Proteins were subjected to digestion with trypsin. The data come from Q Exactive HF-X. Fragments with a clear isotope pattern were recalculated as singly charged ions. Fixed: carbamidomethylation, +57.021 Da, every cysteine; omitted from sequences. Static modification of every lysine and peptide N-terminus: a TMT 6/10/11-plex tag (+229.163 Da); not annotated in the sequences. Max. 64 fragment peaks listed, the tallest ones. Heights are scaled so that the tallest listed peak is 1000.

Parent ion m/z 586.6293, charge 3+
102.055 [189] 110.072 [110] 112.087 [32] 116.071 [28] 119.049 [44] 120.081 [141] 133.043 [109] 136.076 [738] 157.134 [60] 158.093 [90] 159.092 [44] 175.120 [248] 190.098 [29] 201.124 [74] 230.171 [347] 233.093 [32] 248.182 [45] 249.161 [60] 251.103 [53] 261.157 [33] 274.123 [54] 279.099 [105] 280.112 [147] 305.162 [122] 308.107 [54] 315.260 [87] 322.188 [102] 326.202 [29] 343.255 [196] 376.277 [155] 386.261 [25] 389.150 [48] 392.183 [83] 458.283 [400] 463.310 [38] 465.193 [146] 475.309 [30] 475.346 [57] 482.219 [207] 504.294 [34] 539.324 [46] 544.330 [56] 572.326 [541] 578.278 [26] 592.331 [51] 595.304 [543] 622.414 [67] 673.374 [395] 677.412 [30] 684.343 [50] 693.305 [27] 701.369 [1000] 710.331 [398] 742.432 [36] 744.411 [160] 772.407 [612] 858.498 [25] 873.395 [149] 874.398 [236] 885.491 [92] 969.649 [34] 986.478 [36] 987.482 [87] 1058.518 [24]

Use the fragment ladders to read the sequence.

The neutral mass is 1756.866 Da for the 3+ precursor at m/z 586.6293.

y series (read from the C-terminus; start 19.018, water plus a proton):
y1 175.120: +156.102 = R
y2 322.188: +147.068 = F
y3 482.219: +160.031 = C(+57.02)
y4 595.304: +113.085 = L/I
y5 710.331: +115.027 = D
y6 873.395: +163.064 = Y
y7 986.478: +113.083 = L/I
From the last y ion up to MH+: 771.40 = an unresolved gap

The b ladder begins at 1.007 (a proton) and is read from the N-terminus:
b1 343.255: +342.248 = L/I with the terminal +229.16
b2 458.283: +115.028 = D
b3 572.326: +114.043 = N
b4 701.369: +129.043 = E
b5 772.407: +71.038 = A
b6 885.491: +113.084 = L/I

The assignment is IDNEALYDICFR, and calculation gives its mass as 1756.866 Da. The steps do not tell L from I, so the letters chosen there are not shown by the ladders.

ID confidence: 0.99
What each peak is:
701.369 → b4
136.076 → imm(Y)
772.407 → b5
595.304 → y4
572.326 → b3
458.283 → b2
710.331 → y5
673.374 → a4
230.171 → whole tag
175.120 → y1
482.219 → y3
343.255 → b1
102.055 → imm(E)
744.411 → a5
873.395 → y6
280.112 → internal CF-CO
465.193 → y3-NH3
120.081 → imm(F)
305.162 → y2-NH3
133.043 → imm(C(cam))
279.099 → internal YD
322.188 → y2
885.491 → b6
158.093 → y1-NH3
315.260 → a1
392.183 → internal LYD
544.330 → a3
274.123 → internal IC
308.107 → internal CF
251.103 → internal YD-CO
684.343 → b4-NH3
389.150 → internal DIC
986.478 → y7
112.087 → imm(R-NH3)
693.305 → y5-NH3
578.278 → y4-NH3